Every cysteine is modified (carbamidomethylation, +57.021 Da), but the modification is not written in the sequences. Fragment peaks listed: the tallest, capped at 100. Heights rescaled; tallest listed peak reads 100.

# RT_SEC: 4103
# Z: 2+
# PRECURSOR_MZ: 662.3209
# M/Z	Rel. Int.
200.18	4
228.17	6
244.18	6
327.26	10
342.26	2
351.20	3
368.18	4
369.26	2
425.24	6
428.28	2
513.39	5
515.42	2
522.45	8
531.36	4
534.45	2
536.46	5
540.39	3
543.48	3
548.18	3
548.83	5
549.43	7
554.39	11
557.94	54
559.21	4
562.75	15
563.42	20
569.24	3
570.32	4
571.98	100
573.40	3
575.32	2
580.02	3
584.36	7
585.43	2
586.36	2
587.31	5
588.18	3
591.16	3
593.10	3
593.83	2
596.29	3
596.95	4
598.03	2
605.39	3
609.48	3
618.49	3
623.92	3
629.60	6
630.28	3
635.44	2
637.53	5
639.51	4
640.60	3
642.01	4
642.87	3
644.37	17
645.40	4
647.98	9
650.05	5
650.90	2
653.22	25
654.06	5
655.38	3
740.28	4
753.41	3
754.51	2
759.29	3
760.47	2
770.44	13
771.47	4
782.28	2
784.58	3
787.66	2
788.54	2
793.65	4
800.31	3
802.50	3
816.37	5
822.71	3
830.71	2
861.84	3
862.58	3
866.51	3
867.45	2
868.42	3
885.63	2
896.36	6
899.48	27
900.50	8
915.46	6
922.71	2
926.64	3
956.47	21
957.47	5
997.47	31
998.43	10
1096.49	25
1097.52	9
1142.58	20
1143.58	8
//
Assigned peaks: 368.18 y2+ +WY, 425.24 y3+ +G, 554.39 y4+ +E, 740.28 y6+ +AD, 896.36 y7+ +R, 997.47 y8+ +T, 1096.49 y9+ +V, 228.17 b2+ +NL, 327.26 b3+ +V, 428.28 b4+ +T, 584.36 b5+ +R, 655.38 b6+ +A, 770.44 b7+ +D, 899.48 b8+ +E, 956.47 b9+ +G, 1142.58 b10+ +W, 571.98 b10++, 753.41 b7-NH3+, 562.75 b10-H2O++, 200.18 a2+, 653.22 precursor-H2O++, 585.43 b5+ iso1, 771.47 b7+ iso1, 900.50 b8+ iso1, 957.47 b9+ iso1, 998.43 y8+ iso1, 1097.52 y9+ iso1, 1143.58 b10+ iso1
Sequence: NLVTRADEGWY (near certain)
Theoretical neutral mass: 1322.6255 Da
Share of listed intensity explained: 54%
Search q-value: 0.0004
Protein match: Polymeric immunoglobulin receptor (PIGR, P01833)
Residues: 532-542
Protein's organism: Homo sapiens
Measured neutral mass: 1322.627 Da

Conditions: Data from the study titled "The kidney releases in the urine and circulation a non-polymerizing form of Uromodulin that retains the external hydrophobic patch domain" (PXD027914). Sample species: Homo sapiens. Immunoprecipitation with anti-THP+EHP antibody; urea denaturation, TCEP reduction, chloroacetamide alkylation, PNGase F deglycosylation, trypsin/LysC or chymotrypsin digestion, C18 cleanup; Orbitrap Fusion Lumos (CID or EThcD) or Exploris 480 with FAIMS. Sample details: method: Orbitrap Fusion Lumos, chymotrypsin digest, CID. Digest: chymotrypsin. The experiment used CID for fragmentation. Fragment tolerance: 0.5 m/z.